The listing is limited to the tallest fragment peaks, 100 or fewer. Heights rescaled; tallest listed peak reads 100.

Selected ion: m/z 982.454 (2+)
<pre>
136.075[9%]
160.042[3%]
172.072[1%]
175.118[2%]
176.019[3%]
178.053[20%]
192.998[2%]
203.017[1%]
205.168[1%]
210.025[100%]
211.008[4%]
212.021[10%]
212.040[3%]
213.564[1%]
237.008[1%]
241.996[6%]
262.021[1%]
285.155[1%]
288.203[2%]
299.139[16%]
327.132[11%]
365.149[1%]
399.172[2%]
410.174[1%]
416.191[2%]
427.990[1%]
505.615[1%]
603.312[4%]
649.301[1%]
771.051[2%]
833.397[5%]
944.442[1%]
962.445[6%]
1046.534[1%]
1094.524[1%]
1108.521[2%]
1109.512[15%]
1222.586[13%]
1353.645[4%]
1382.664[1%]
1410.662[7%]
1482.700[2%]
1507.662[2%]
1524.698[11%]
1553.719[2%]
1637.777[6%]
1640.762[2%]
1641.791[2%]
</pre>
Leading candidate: YYLNGMLFETEGEELR [confident, 99%]
Modified residues: none
Molecular formula: C88H130N20O29S
Theoretical neutral mass: 1962.9033 Da
Matched intensity: 39%
Bonds covered: 11 of 15
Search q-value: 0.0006
Protein: Beta sliding clamp (dnaN, P0A990)
Residues: 153-168
Taxon: Escherichia coli
Precursor neutral mass: 1962.893 Da
Peak annotations: imm Y (136.075), y1 (175.118), internal LNG (285.155), y2 (288.203), a2 (299.139), b2 (327.132), y5 (603.312), y7 (833.397), y8-H2O (944.442), y8 (962.445), y9 (1109.512), y10 (1222.586), y11 (1353.645), y12 (1410.662), y13-NH3 (1507.662), y13 (1524.698), y14 (1637.777)

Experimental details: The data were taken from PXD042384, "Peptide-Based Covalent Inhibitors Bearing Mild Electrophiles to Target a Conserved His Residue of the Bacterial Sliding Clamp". The sample was obtained from Escherichia coli. Digestion enzyme: trypsin. The mass spectrometer was Q Exactive.